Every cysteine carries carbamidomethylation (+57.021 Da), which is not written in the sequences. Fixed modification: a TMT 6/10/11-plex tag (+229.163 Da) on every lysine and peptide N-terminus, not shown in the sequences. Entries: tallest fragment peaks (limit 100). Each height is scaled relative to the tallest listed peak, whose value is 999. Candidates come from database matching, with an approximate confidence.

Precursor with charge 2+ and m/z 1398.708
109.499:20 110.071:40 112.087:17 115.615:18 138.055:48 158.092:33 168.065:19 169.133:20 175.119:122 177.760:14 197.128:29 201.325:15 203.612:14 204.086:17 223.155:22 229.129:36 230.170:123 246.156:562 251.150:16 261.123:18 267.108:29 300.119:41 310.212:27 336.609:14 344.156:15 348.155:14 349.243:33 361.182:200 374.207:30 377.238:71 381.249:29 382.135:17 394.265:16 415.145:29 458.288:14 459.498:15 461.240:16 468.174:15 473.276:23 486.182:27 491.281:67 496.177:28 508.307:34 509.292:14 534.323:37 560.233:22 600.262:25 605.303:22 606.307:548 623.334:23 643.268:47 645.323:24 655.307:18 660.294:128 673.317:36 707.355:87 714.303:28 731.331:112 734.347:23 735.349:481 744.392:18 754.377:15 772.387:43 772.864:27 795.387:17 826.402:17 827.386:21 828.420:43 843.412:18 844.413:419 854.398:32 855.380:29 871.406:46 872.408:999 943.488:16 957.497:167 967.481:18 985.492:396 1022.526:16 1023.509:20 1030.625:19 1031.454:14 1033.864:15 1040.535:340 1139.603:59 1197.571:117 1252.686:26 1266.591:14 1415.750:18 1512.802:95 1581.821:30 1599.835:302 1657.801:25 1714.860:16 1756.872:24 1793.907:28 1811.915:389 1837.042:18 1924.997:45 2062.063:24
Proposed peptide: FNDEHIPDSPYLVPVIAPSDDAR (prob. 0.99)
Molecular formula: C123[13C]4H191N30[15N]O40 | Monoisotopic mass: 2795.3969 Da | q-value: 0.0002 | Source protein: Filamin-B (Flnb, Q80X90) | Location: 2266-2288 | Measured neutral mass: 2795.401 Da
Labelled peaks: Imm-H 110.071, Imm-R-NH3 112.087, y1-NH3+ 158.092, internal VP-CO 169.133, y1+ 175.119, internal VP 197.128, internal HI-CO 223.155, y2-NH3+ 229.129, tag ion 230.170, y2+ 246.156, internal HI 251.150, internal PY 261.123, internal EH 267.108, internal PDS 300.119, internal LVP 310.212, y3-NH3+ 344.156, internal SPY 348.155, a1+ 349.243, y3+ 361.182, internal PYL 374.207, b1+ 377.238, internal PVIA 381.249, internal DEH 382.135, internal PSDD 415.145, internal SPYL 461.240, internal PYLV 473.276, internal PSDDA 486.182, b2+ 491.281, internal NDEH 496.177, internal PDSPY 560.233, b3+ 606.307, y6-NH3+ 643.268, y6+ 660.294, internal PDSPYL 673.317, a4+ 707.355, y7-NH3+ 714.303, y7+ 731.331, b4+ 735.349, b11++ 772.864, y8-H2O+ 826.402, y8-NH3+ 827.386, y8+ 844.413, b5-H2O+ 854.398, b5-NH3+ 855.380, b5+ 872.408, y9+ 943.488, a6+ 957.497, b6-H2O+ 967.481, b6+ 985.492, y10-H2O+ 1022.526, y10-NH3+ 1023.509, y10+ 1040.535, y11+ 1139.603, b8+ 1197.571, y12+ 1252.686, b9-H2O+ 1266.591, y13+ 1415.750, y14+ 1512.802, y15-H2O+ 1581.821, y15+ 1599.835, b12+ 1657.801, y16+ 1714.860, b13+ 1756.872, y17-H2O+ 1793.907, y17+ 1811.915, y18+ 1924.997, y19+ 2062.063

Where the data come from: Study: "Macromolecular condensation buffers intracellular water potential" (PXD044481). Sample: Mus musculus. Experimental condition: material: primary lung fibroblasts; tmt channels: control, hypoosmotic, hyperosmotic, low temperature, high temperature (duplicates) mixed in one run. The proteins were cleaved with trypsin. Note that the data were acquired on Q Exactive with HCD fragmentation.